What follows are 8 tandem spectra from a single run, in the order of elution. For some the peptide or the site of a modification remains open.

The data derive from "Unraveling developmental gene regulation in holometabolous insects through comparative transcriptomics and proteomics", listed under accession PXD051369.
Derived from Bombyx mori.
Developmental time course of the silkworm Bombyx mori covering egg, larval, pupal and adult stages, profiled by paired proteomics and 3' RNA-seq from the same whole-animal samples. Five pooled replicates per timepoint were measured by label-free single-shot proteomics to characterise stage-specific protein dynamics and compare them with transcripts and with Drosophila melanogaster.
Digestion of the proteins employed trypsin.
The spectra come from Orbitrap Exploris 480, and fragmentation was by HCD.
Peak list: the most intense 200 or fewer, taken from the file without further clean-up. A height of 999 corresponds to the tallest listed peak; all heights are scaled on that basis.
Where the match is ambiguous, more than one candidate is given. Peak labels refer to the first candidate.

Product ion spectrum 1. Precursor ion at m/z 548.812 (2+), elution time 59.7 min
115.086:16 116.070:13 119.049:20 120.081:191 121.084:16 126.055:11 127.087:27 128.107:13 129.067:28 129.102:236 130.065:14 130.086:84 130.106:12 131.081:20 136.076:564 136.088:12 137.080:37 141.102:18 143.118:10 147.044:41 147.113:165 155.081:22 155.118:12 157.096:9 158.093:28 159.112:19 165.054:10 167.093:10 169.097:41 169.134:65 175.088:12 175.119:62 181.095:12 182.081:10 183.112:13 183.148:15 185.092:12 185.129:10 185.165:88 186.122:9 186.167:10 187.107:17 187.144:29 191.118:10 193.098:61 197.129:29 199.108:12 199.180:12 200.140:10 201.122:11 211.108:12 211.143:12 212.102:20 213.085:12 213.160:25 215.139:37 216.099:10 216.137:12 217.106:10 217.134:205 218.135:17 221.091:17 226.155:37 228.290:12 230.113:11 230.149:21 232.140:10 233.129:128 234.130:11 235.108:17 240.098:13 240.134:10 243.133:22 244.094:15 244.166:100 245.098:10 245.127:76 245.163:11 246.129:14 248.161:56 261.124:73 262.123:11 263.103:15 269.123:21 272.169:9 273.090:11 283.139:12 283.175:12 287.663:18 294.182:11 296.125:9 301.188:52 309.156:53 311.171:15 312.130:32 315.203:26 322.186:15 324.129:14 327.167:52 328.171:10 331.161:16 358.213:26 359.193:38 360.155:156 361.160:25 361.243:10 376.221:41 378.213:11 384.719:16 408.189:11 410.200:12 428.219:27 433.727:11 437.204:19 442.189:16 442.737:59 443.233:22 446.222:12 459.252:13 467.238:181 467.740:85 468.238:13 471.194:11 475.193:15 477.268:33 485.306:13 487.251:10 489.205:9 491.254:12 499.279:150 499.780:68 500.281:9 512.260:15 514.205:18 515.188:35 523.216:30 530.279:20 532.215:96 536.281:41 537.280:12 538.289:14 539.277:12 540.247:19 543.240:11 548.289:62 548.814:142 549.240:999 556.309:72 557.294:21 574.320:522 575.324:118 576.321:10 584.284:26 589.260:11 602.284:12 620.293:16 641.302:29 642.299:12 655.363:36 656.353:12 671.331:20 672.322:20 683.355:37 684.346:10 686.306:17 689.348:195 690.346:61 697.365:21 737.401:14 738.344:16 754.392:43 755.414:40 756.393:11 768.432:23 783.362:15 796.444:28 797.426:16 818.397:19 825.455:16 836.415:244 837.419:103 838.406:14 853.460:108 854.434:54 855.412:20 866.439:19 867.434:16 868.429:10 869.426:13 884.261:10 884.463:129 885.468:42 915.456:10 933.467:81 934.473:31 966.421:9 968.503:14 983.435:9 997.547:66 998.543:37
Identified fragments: 147.11 y1, 244.17 y2, 301.19 y3, 755.41 y6, 378.21 y6(2+), 884.46 y7, 442.74 y7(2+), 997.55 y8, 499.28 y8(2+), 213.16 b2, 536.28 b4, 683.36 b5, 796.44 b6, 853.46 b7, 129.10 y1-H2O, 130.09 y1-NH3, 226.16 y2-H2O, 283.18 y3-H2O, 433.73 y7-H2O(2+), 185.17 a2, 548.81 precursor(2+), 512.26 internal H[Carbamidomethyl]FLG, 584.28 internal LEH[Carbamidomethyl]F, 120.08 immonium F, 121.08 immonium F+i, 130.11 y1-H2O+i, 186.17 a2+i, 499.78 y8(2+)+i, 500.28 y8(2+)+2i, 537.28 b4+i, 885.47 y7+i, 998.54 y8+i
Match: VLEH[Carbamidomethyl]FLGPK
Confidence: 75%

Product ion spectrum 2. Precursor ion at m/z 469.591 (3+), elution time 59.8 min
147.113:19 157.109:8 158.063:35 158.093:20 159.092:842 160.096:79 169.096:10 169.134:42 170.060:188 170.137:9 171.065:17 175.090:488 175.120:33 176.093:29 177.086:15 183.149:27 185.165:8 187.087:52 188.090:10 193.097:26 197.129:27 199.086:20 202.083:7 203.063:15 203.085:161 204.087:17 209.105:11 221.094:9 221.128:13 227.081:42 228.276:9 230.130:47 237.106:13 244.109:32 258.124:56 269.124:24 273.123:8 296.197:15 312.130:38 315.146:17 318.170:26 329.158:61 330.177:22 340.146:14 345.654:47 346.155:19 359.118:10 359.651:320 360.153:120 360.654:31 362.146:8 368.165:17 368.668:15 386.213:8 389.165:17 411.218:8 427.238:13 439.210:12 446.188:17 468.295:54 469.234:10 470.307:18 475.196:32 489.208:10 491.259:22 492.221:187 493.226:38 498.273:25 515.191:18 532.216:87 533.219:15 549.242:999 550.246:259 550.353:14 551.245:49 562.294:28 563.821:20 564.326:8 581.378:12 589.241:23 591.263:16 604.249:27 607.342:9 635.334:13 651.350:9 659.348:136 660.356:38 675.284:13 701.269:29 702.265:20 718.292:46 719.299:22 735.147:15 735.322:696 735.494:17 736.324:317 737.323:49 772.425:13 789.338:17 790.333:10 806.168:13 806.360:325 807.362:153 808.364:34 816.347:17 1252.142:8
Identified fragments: 175.12 y1, 491.26 y5, 562.29 y6, 659.35 y7, 330.18 y7(2+), 772.43 y8, 197.13 b2, 296.20 b3, 427.24 b4, 498.27 b5, 635.33 b6, 318.17 b6(2+), 157.11 y1-H2O, 158.09 y1-NH3, 169.13 a2, 607.34 a6, 170.14 a2+i, 660.36 y7+i
Match: PVVMAHLPAGTSAR
Confidence: 90%
Molecular formula: C61H103N19O17S; Monoisotopic mass: 1405.7500 Da; Matched intensity: 7%; Bond coverage: 9 of 13

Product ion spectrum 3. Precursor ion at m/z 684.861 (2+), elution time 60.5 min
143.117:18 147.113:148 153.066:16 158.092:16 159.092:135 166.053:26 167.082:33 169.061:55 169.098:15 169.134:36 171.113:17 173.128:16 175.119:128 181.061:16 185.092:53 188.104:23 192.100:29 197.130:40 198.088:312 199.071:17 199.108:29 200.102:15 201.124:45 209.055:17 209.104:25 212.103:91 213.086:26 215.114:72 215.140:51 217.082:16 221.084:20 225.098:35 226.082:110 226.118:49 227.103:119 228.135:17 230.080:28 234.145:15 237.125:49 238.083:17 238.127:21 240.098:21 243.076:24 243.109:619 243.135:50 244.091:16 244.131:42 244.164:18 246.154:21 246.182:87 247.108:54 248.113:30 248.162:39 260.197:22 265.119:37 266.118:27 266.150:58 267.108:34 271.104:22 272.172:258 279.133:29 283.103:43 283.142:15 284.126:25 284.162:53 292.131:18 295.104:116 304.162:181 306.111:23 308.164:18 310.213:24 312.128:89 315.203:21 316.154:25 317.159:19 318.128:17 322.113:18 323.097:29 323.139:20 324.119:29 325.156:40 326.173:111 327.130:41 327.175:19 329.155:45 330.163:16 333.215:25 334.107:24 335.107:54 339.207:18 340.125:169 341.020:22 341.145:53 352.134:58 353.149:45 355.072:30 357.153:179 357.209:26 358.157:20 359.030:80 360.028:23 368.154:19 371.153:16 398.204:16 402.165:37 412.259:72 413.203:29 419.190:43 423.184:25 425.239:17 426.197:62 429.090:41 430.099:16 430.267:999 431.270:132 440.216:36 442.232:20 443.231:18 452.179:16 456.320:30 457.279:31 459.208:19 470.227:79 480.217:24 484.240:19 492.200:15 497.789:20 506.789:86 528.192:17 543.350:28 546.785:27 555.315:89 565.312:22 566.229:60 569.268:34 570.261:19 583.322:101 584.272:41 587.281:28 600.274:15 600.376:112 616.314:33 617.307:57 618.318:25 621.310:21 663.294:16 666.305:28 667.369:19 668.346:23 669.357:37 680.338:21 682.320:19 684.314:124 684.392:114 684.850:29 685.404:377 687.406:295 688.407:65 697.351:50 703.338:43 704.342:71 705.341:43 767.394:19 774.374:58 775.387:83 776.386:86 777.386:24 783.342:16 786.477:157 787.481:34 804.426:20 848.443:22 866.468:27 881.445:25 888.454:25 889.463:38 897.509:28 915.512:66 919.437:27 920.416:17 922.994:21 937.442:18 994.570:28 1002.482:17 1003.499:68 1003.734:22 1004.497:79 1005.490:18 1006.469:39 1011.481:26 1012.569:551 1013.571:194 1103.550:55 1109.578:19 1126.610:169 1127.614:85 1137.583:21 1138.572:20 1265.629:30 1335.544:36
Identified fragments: 147.11 y1, 246.18 y2, 333.22 y3, 430.27 y4, 543.35 y5, 600.38 y6, 687.41 y7, 786.48 y8, 915.51 y9, 1012.57 y10, 506.79 y10(2+), 1126.61 y11, 243.11 b2, 357.15 b3, 682.32 b6, 315.20 y3-H2O, 412.26 y4-H2O, 897.51 y9-H2O, 994.57 y10-H2O, 497.79 y10-H2O(2+), 1109.58 y11-NH3, 225.10 b2-H2O, 226.08 b2-NH3, 340.13 b3-NH3, 566.23 b5-NH3, 215.11 a2, 329.16 a3, 143.12 internal GI-CO, 167.08 internal PS-H2O, 171.11 internal GI, 185.09 internal PS, 199.11 internal PE-CO, 212.10 internal NP, 226.12 internal VSG-H2O, 227.10 internal PE, 244.13 internal VSG, 266.15 internal PSV-H2O, 284.16 internal PSV, 308.16 internal PEV-H2O, 316.15 internal EVS, 326.17 internal PEV, 341.15 internal NPE, 413.20 internal PEVS, 440.22 internal NPEV, 470.23 internal PEVSG, 327.18 internal PEV+i, 358.16 b3+i, 431.27 y4+i, 688.41 y7+i, 787.48 y8+i, 1013.57 y10+i, 1127.61 y11+i
Match: [Carbamidomethyl]-GQNPEVSGIPSVK
Confidence: 55%

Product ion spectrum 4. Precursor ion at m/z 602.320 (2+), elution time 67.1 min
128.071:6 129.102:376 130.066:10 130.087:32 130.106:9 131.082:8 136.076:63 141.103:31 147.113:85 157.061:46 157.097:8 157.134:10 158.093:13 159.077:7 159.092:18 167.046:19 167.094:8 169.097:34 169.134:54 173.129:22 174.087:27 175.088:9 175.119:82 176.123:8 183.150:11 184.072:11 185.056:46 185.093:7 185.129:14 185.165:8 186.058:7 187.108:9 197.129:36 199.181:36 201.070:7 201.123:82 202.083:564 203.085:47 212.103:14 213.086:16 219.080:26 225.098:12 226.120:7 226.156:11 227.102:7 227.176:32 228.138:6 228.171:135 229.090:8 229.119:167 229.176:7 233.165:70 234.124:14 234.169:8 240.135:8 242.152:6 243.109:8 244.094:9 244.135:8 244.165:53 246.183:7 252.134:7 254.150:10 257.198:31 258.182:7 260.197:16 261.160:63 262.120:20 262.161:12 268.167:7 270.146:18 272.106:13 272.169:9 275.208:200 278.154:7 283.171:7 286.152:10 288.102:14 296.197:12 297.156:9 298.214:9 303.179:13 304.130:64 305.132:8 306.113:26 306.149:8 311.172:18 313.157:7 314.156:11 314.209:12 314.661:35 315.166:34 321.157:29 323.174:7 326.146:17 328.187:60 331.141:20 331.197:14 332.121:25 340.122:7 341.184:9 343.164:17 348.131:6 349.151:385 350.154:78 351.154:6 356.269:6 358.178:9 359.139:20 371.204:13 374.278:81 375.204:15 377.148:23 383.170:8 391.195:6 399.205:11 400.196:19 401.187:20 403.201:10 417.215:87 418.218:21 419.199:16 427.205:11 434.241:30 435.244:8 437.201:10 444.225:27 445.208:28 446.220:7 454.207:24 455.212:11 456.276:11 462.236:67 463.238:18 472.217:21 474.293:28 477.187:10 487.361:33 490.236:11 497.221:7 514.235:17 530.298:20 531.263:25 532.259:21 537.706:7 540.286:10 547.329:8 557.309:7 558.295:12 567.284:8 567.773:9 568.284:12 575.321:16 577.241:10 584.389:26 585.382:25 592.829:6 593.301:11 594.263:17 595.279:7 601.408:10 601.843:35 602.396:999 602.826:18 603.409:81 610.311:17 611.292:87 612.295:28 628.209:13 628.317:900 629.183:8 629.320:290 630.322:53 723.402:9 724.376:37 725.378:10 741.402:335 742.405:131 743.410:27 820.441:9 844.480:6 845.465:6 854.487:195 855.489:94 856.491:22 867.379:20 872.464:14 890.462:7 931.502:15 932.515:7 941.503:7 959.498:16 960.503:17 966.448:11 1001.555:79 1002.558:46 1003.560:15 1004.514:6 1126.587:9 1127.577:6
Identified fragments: 175.12 y1, 303.18 y2, 531.26 y4, 628.32 y5, 314.66 y5(2+), 741.40 y6, 371.20 y6(2+), 854.49 y7, 1001.56 y8, 202.08 b2, 349.15 b3, 462.24 b4, 575.32 b5, 158.09 y1-NH3, 286.15 y2-NH3, 400.20 y3-NH3, 514.24 y4-NH3, 611.29 y5-NH3, 306.15 y5-NH3(2+), 724.38 y6-NH3, 184.07 b2-H2O, 185.06 b2-NH3, 331.14 b3-H2O, 332.12 b3-NH3, 444.23 b4-H2O, 445.21 b4-NH3, 557.31 b5-H2O, 174.09 a2, 321.16 a3, 434.24 a4, 547.33 a5, 593.30 precursor-NH3(2+), 199.18 internal LL-CO, 212.10 internal PN, 227.18 internal LL, 233.17 internal FL-CO, 234.12 internal NF-CO, 243.11 internal NQ, 261.16 internal FL, 262.12 internal NF, 326.15 internal PNN, 375.20 internal NFL, 454.21 internal PNNQ, 176.12 y1+i, 203.09 b2+i, 234.17 internal FL-CO+i, 262.16 internal FL+i, 315.17 y5(2+)+i, 350.15 b3+i, 351.15 b3+2i, 435.24 a4+i, 455.21 internal PNNQ+i, 463.24 b4+i, 612.30 y5-NH3+i, 629.32 y5+i, 630.32 y5+2i, 725.38 y6-NH3+i, 742.41 y6+i, 743.41 y6+2i, 855.49 y7+i, 856.49 y7+2i, 1002.56 y8+i, 1003.56 y8+2i
Match: SNFLLPNNQR isolated at M+1
Confidence: 99%
Molecular formula: C52H83N17O16; Monoisotopic mass: 1201.6204 Da; Matched intensity: 51%; Bond coverage: 7 of 9

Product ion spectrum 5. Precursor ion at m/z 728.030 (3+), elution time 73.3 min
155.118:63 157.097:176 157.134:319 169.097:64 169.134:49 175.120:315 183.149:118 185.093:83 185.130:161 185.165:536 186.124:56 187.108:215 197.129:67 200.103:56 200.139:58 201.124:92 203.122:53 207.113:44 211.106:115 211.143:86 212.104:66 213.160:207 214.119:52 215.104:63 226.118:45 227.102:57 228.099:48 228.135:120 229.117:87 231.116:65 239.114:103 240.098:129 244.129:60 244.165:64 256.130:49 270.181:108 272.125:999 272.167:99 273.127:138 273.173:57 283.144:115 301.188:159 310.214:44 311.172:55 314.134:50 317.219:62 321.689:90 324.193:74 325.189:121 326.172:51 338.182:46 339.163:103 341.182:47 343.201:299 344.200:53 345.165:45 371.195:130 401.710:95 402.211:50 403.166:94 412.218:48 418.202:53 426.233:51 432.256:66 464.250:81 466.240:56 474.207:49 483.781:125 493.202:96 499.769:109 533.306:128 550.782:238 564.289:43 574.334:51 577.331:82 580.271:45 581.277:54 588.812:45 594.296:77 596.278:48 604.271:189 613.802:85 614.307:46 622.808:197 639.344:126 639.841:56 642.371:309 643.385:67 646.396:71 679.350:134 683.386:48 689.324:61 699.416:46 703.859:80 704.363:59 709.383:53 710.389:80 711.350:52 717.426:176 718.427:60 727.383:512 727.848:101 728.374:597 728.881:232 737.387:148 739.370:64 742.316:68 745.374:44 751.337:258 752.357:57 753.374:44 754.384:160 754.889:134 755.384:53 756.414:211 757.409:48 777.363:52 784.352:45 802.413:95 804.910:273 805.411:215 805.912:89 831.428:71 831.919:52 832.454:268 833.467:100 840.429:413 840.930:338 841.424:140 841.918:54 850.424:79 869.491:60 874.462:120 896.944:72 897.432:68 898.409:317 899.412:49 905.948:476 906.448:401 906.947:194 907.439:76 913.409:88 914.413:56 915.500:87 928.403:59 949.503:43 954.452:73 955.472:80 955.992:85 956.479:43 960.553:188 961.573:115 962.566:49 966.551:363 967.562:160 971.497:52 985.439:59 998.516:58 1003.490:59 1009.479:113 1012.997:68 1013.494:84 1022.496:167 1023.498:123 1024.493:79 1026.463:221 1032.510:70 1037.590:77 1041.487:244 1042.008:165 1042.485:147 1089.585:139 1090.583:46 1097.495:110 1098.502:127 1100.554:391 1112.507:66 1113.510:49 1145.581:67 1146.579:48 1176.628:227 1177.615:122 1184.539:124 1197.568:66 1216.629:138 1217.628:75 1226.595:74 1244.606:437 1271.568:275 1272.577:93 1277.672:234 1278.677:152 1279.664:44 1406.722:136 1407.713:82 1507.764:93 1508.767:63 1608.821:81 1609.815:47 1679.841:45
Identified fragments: 175.12 y1, 432.26 y4, 533.31 y5, 646.40 y6, 717.43 y7, 832.45 y8, 960.55 y9, 1089.59 y10, 1176.63 y11, 588.81 y11(2+), 1277.67 y12, 639.34 y12(2+), 1406.72 y13, 703.86 y13(2+), 1507.76 y14, 754.38 y14(2+), 1608.82 y15, 804.91 y15(2+), 1679.84 y16, 840.43 y16(2+), 905.95 y17(2+), 1013.00 y19(2+), 157.10 b2, 272.13 b3, 371.20 b4, 699.42 y7-H2O, 745.37 y14-H2O(2+), 831.43 y16-H2O(2+), 831.92 y16-NH3(2+), 896.94 y17-H2O(2+), 897.43 y17-NH3(2+), 1032.51 y20-H2O(2+), 244.13 a3, 343.20 a4, 403.17 internal GDVM, 273.13 b3+i, 639.84 y12(2+)+i, 704.36 y13(2+)+i, 718.43 y7+i, 754.89 y14(2+)+i, 755.38 y14(2+)+2i, 805.41 y15(2+)+i, 805.91 y15(2+)+2i, 840.93 y16(2+)+i, 841.42 y16(2+)+2i, 841.92 y16(2+)+3i, 906.45 y17(2+)+i, 906.95 y17(2+)+2i, 1013.49 y19(2+)+i, 1090.58 y10+i, 1278.68 y12+i, 1508.77 y14+i, 1609.82 y15+i
Match: VGDVMATTETSEKDALTSGIR isolated at M+1
Confidence: 99%
Molecular formula: C89H153N25O36S; Monoisotopic mass: 2180.0631 Da; Matched intensity: 34%; Bond coverage: 17 of 20

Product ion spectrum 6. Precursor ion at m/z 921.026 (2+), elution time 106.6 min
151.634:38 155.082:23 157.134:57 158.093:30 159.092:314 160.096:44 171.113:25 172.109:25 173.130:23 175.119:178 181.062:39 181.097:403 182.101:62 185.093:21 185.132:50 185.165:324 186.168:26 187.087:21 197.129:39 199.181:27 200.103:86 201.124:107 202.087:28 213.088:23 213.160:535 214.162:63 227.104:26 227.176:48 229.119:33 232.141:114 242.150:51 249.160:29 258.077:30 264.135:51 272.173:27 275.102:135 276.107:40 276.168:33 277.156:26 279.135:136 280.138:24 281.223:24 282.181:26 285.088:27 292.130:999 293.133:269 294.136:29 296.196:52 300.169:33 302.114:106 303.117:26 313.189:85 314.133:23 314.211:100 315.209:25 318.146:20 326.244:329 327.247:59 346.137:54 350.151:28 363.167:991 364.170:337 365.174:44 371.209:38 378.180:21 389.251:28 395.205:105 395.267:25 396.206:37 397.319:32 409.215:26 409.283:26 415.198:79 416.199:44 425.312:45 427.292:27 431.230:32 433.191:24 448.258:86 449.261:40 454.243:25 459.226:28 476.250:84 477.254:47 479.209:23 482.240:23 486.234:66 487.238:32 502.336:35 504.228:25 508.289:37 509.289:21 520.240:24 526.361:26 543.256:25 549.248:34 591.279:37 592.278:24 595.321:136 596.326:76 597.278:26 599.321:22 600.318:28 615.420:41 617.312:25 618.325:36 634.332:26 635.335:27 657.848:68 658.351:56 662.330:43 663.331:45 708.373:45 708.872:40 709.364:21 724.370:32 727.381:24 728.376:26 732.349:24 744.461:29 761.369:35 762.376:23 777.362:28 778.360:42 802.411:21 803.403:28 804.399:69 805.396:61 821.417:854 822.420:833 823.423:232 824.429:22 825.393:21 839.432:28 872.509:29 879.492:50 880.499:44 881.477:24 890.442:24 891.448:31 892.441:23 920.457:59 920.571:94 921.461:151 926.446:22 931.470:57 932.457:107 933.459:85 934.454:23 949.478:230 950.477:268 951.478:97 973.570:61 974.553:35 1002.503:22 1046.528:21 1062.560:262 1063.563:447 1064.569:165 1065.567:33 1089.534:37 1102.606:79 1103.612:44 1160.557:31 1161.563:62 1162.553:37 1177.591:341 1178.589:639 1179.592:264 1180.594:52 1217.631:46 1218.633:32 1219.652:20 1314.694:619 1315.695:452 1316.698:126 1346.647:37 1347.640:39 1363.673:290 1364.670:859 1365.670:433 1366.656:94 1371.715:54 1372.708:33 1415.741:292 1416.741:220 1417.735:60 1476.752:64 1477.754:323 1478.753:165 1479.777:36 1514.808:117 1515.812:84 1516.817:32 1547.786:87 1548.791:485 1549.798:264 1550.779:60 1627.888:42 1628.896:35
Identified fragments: 175.12 y1, 276.17 y2, 389.25 y3, 502.34 y4, 615.42 y5, 744.46 y6, 973.57 y8, 1102.61 y9, 1217.63 y10, 1314.69 y11, 657.85 y11(2+), 1415.74 y12, 708.37 y12(2+), 1514.81 y13, 1627.89 y14, 213.16 b2, 326.24 b3, 425.31 b4, 526.36 b5, 158.09 y1-NH3, 600.32 y10-H2O(2+), 185.17 a2, 397.32 a4, 314.13 internal TPD, 427.29 internal ILVT, 186.17 a2+i, 214.16 b2+i, 327.25 b3+i, 658.35 y11(2+)+i, 708.87 y12(2+)+i, 1103.61 y9+i, 1218.63 y10+i, 1315.70 y11+i, 1316.70 y11+2i, 1416.74 y12+i, 1417.74 y12+2i, 1515.81 y13+i, 1516.82 y13+2i, 1628.90 y14+i
Match: VILVTPDETQEILLTR isolated at M+1
Confidence: 99%
Molecular formula: C82H142N20O27; Monoisotopic mass: 1839.0353 Da; Matched intensity: 21%; Bond coverage: 13 of 15

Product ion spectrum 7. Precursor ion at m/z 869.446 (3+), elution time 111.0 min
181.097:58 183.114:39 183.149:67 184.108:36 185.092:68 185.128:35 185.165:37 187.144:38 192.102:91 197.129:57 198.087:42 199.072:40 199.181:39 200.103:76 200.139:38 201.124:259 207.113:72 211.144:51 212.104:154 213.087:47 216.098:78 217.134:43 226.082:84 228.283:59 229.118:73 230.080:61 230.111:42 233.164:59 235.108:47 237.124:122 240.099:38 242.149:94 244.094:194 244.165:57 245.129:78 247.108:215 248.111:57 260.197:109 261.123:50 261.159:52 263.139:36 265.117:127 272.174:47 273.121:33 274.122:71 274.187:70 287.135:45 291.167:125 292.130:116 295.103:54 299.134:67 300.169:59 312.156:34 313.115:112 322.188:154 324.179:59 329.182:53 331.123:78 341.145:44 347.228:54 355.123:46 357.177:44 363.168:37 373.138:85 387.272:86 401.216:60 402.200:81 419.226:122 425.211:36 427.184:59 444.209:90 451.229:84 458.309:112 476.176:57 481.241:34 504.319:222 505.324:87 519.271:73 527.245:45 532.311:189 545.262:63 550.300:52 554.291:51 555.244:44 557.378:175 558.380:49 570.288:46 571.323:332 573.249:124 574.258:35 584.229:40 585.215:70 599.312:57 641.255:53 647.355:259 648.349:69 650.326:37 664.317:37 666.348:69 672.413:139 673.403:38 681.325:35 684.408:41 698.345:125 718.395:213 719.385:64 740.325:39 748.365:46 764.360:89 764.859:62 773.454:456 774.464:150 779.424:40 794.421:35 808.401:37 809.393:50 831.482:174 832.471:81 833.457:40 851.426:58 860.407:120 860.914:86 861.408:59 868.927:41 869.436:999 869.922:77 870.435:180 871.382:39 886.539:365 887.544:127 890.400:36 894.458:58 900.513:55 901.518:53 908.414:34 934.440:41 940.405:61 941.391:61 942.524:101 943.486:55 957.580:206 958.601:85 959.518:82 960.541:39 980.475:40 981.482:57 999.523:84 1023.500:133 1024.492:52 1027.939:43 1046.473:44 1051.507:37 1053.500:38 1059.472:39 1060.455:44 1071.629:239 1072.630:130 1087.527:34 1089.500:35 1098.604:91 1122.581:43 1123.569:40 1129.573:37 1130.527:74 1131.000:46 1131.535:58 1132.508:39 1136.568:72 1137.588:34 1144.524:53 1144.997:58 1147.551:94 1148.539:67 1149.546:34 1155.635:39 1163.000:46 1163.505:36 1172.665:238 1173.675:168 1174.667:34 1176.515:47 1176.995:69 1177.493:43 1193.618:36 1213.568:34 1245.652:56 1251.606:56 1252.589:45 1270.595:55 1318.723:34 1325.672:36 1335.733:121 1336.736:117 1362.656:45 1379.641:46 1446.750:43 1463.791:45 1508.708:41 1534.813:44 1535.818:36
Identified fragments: 274.19 y2, 387.27 y3, 458.31 y4, 557.38 y5, 672.41 y6, 773.45 y7, 886.54 y8, 957.58 y9, 1071.63 y10, 1172.67 y11, 1335.73 y12, 1463.79 y13, 1534.81 y14, 201.12 b2, 329.18 b3, 444.21 b4, 573.25 b5, 871.38 b8, 1270.60 b12, 1155.64 y11-NH3, 1446.75 y13-NH3, 959.52 y18-H2O(2+), 183.11 b2-H2O, 312.16 b3-NH3, 427.18 b4-NH3, 555.24 b5-H2O, 940.41 b9-H2O, 941.39 b9-NH3, 1252.59 b12-H2O, 545.26 a5, 287.14 internal TNA, 299.13 internal PNS, 341.15 internal EPN, 357.18 internal LQD, 363.17 internal AQY, 373.14 internal QDE, 402.20 internal NSSL, 570.29 internal PNSSLA, 558.38 y5+i, 774.46 y7+i, 887.54 y8+i, 1072.63 y10+i, 1173.68 y11+i, 1336.74 y12+i, 1535.82 y14+i
Match: SLQDEPNSSLAQYTNALTDVALVR isolated at M+1
Confidence: 99%
Molecular formula: C111H181N31O41; Monoisotopic mass: 2604.3031 Da; Matched intensity: 29%; Bond coverage: 18 of 23

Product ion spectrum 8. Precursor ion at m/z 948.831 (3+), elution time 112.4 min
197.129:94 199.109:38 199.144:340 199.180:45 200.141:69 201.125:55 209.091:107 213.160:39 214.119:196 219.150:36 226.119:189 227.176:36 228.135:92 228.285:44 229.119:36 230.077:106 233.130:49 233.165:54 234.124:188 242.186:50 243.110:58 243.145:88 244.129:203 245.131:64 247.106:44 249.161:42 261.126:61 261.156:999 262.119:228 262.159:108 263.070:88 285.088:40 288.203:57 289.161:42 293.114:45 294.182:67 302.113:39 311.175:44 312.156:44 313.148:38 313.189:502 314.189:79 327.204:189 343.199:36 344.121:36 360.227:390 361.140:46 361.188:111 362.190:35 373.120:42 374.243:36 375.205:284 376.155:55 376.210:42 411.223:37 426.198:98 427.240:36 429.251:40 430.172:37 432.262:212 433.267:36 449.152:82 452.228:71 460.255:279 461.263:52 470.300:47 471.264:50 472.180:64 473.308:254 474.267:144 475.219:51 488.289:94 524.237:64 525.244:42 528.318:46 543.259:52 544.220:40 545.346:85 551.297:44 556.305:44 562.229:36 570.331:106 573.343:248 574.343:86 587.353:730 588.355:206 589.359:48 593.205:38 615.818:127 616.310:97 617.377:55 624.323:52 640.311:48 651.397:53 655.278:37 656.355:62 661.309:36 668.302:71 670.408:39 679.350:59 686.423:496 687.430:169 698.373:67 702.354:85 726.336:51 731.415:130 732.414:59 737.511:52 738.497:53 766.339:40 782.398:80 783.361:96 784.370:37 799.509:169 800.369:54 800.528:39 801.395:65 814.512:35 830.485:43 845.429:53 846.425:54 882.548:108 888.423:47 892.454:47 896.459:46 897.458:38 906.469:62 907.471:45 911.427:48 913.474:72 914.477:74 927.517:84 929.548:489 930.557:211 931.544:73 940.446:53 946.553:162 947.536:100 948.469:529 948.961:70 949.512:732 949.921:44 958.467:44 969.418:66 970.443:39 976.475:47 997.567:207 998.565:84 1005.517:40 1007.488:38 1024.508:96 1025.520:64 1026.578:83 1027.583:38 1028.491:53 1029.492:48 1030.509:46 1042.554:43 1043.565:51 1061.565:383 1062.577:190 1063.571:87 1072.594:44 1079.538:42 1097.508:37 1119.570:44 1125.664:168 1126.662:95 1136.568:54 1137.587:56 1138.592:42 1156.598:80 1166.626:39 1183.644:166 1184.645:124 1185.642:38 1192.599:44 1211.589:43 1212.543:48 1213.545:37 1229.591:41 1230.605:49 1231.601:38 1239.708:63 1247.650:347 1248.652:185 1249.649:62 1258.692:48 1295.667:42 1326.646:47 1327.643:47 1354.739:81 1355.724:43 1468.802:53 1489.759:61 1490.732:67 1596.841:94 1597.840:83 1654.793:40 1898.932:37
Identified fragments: 261.16 y2, 360.23 y3, 473.31 y4, 587.35 y5, 294.18 y5(2+), 799.51 y7, 946.55 y8, 1061.57 y9, 1247.65 y10, 624.32 y10(2+), 1489.76 y13, 1192.60 y21(2+), 199.14 b2, 313.19 b3, 460.26 b4, 573.34 b5, 686.42 b6, 814.51 b7, 929.55 b8, 1026.58 b9, 1125.66 b10, 1239.71 b11, 1354.74 b12, 1468.80 b14, 1596.84 b15, 1079.54 b19(2+), 243.15 y2-H2O, 244.13 y2-NH3, 343.20 y3-NH3, 570.33 y5-NH3, 882.55 y8-CH4SO, 997.57 y9-CH4SO, 1043.57 y9-H2O, 1183.64 y10-CH4SO, 1230.61 y10-NH3, 615.82 y10-NH3(2+), 679.35 y11-H2O(2+), 556.31 b5-NH3, 432.26 a4, 545.35 a5, 197.13 internal PV, 199.18 internal LL-CO, 200.14 internal NL-CO, 213.16 internal LV, 214.12 internal VN, 227.18 internal LL, 228.14 internal NL, 230.08 internal ND, 233.13 internal M[Oxidation]L-CO, 234.12 internal NF-CO, 242.19 internal LK, 243.11 internal GGQ, 261.13 internal M[Oxidation]L, 262.12 internal NF, 263.07 internal DM[Oxidation], 302.11 internal WD, 312.16 internal DPV, 327.20 internal LVN, 344.12 internal NDGG, 361.19 internal VNF, 374.24 internal FLL, 375.21 internal NFL, 376.16 internal DM[Oxidation]L, 426.20 internal DPVN, 430.17 internal QWD, 449.15 internal WDM[Oxidation], 470.30 internal LLKD, 488.29 internal NFLL, 245.13 y2-NH3+i, 262.16 y2+i, 314.19 b3+i, 362.19 internal VNF+i, 376.21 internal NFL+i, 433.27 a4+i, 574.34 b5+i, 588.36 y5+i, 589.36 y5+2i, 687.43 b6+i, 930.56 b8+i, 998.57 y9-CH4SO+i, 1027.58 b9+i, 1062.58 y9+i, 1063.57 y9+2i, 1126.66 b10+i, 1184.65 y10-CH4SO+i, 1185.64 y10-CH4SO+2i, 1231.60 y10-NH3+i, 1248.65 y10+i, 1249.65 y10+2i, 1597.84 b15+i
Match: VVNFLLKDPVNDGGQWDM[Oxidation]LVNLVNK isolated at M+1
Confidence: 98%
Molecular formula: C128H203N33O38S; Monoisotopic mass: 2842.4688 Da; Matched intensity: 64%; Bond coverage: 21 of 24